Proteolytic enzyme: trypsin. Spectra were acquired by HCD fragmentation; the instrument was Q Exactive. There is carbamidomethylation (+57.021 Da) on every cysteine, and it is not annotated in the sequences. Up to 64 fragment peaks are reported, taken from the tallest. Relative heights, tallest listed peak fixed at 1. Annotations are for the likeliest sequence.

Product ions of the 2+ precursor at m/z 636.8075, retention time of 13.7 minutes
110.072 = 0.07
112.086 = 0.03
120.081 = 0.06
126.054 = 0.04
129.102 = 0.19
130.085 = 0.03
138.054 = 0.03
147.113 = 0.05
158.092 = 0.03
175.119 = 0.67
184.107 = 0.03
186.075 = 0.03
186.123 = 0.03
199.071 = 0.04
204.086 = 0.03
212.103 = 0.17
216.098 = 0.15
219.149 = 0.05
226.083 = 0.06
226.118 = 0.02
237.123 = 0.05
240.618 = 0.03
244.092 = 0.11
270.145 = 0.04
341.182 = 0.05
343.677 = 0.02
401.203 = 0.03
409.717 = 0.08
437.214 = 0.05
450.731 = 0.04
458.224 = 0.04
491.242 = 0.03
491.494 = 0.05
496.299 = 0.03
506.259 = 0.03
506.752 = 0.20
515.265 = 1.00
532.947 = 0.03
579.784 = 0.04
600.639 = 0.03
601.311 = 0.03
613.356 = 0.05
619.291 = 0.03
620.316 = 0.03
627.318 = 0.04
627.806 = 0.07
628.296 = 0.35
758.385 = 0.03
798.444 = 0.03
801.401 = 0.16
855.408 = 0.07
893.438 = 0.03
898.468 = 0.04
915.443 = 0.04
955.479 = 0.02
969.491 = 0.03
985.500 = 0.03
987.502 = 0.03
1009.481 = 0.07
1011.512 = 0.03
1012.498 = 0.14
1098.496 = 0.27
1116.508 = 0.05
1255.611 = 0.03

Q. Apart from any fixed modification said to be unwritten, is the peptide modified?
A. Nope.

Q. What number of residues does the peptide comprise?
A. The peptide is 10 residues long.

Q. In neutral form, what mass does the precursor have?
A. M = (m/z − 1.00728) × 2 = 1271.600 Da.

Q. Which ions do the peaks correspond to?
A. immonium R-17 at 112.086, immonium F at 120.081, y1-17 at 158.092, y1 at 175.119, int PN-28 at 184.107, int PN at 212.103, a2 at 216.098, b2-18 at 226.083, int PQ at 226.118, b2 at 244.092, y6-17^2 at 401.203, y6^2 at 409.717, y3 at 437.214, y7-17^2 at 458.224, y8-18^2 at 506.259, y8-17^2 at 506.752, y8^2 at 515.265, y9^2 at 579.784, prec-18^2 at 627.806, prec-17^2 at 628.296, y6-17 at 801.401, y7-17 at 915.443, y8-18 at 1011.512, y8-17 at 1012.498, b9 at 1098.496

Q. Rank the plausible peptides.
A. NEPNPQRFDR
Estimated confidence: 99%

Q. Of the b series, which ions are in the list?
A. b2 and b9.

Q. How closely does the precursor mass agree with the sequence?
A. Computed m/z 636.8076, giving -0.2 ppm error.